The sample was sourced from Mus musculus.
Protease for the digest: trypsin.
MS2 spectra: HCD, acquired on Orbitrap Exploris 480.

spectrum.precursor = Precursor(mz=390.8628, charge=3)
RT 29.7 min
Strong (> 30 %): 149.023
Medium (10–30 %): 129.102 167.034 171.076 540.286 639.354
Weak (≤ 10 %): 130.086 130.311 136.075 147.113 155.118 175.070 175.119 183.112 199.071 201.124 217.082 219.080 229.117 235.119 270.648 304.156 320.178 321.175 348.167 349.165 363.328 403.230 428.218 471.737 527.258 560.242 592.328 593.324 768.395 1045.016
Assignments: y1 (175.119), y2 (304.156), y3 (403.230), y4 (540.286), y4^2 (270.648), y5 (639.354), y5^2 (320.178), y6 (768.395), y7^2 (428.218), y8^2 (471.737), b2 (229.117), y9-H2O^2 (527.258), a2 (201.124)
Sequence: VESSEVHVER
Chance of being right: 0.99
Chemical formula: C48H79N15O19
Calculated monoisotopic mass: 1169.5677 Da
Precursor error: -0.9 ppm
Matched intensity: 28%
Bonds covered: 8 of 9
Protein match: Syntaxin-12 (Stx12, Q9ER00)
Organism: Mus musculus
Order taken from the database: V1-E2